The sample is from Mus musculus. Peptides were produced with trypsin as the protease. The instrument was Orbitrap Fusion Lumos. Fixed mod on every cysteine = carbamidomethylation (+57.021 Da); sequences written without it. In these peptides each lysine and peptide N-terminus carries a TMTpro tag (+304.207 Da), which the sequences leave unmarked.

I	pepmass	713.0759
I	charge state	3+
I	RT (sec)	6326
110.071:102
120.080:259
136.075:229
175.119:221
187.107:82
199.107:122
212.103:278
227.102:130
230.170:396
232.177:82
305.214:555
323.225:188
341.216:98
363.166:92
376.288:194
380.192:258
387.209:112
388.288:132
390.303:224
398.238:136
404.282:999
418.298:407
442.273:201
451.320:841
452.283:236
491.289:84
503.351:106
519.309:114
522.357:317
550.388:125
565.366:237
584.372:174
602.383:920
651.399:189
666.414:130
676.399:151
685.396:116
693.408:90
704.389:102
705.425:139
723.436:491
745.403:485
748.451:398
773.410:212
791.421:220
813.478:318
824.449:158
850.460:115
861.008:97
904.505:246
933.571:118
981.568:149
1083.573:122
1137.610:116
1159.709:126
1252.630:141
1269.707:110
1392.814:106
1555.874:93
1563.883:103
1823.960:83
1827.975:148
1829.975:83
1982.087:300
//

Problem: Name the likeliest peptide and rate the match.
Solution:
1. FLTGPLNLNDPEAK, 99%

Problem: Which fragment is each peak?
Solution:
451.320: y(1) +K
522.357: y(2) +A
651.399: y(3) +E
748.451: y(4) +P
452.283: b(1) +F
565.366: b(2) +L
666.414: b(3) +T
723.436: b(4) +G
933.571: b(6) +PL
705.425: b(4)-H2O
341.216: int LNL
120.080: Imm-F
305.214: tag ion

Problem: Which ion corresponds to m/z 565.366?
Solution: The signal at m/z 565.366 corresponds to b(2), namely the first 2 residues (FL), charge 1+.